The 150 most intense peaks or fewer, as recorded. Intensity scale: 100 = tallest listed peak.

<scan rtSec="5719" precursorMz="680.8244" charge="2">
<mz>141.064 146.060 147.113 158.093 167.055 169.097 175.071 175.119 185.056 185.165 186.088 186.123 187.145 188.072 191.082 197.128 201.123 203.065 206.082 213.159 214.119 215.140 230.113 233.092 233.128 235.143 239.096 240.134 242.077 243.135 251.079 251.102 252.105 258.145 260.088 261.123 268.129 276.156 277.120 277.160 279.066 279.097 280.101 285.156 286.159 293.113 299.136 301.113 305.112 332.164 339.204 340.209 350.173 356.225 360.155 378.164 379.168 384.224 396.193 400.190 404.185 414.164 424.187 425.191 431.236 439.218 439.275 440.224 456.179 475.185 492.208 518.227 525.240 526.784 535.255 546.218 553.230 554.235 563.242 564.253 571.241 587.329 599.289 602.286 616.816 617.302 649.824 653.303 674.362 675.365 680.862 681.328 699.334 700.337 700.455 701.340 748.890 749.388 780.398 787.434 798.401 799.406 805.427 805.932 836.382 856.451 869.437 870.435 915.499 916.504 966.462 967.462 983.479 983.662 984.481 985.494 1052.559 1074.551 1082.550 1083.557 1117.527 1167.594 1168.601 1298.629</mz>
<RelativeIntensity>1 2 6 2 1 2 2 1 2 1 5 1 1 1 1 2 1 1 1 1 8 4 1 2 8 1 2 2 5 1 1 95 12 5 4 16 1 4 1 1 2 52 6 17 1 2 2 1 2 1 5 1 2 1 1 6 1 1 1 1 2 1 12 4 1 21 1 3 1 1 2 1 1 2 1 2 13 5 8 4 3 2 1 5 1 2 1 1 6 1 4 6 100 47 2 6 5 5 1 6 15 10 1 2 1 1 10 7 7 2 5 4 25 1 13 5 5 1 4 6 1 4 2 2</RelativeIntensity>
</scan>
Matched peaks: {"147.113": "y(1) +K", "276.156": "y(2) +E", "439.218": "y(3) +Y", "602.286": "y(4) +Y", "699.334": "y(5) +P", "350.173": "y(5) 2+", "798.401": "y(6) +V", "869.437": "y(7) +A", "983.479": "y(8) +N", "1082.550": "y(9) +V", "279.097": "b(2) +DY", "378.164": "b(3) +V", "492.208": "b(4) +N", "563.242": "b(5) +A", "258.145": "y(2)-H2O", "780.398": "y(6)-H2O", "966.462": "y(8)-NH3", "360.155": "b(3)-H2O", "475.185": "b(4)-NH3", "546.218": "b(5)-NH3", "251.102": "a(2)", "158.093": "internal NA-CO", "186.088": "internal NA", "186.123": "internal VN-CO", "197.128": "internal VP", "214.119": "internal VN", "233.128": "internal PY-CO", "261.123": "internal PY", "285.156": "internal VNA", "293.113": "internal YE", "384.224": "internal VNAV", "424.187": "internal PYY", "456.179": "internal YYE", "553.230": "internal PYYE", "252.105": "a(2) M+1", "277.160": "y(2) M+1", "280.101": "b(2) M+1", "286.159": "internal VNA M+1", "379.168": "b(3) M+1", "425.191": "internal PYY M+1", "440.224": "y(3) M+1", "554.235": "internal PYYE M+1", "700.337": "y(5) M+1", "701.340": "y(5) M+2", "799.406": "y(6) M+1", "870.435": "y(7) M+1", "967.462": "y(8)-NH3 M+1", "984.481": "y(8) M+1", "1083.557": "y(9) M+1"}
Leading candidate: DYVNAVPYYEK
Match confidence: 99%
Formula: C64H89N13O20
Calculated mass: 1359.6347 Da
Error: -0.3 ppm
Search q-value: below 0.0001
Protein match: Uncharacterized protein (B9G79_17870, A0A1Z3NCW0)
Location: 360-370
Species: Bdellovibrio bacteriovorus
Precursor neutral mass: 1359.634 Da
Order not fixed by the main ion series: D1-Y2

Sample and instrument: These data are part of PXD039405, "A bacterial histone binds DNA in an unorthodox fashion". Experimental condition: organism: Bdellovibrio bacteriovorus; material: cells; extract: whole cell extract; method: Q Exactive, HCD, 120 min gradient. Protease used: trypsin. Fragmented using HCD.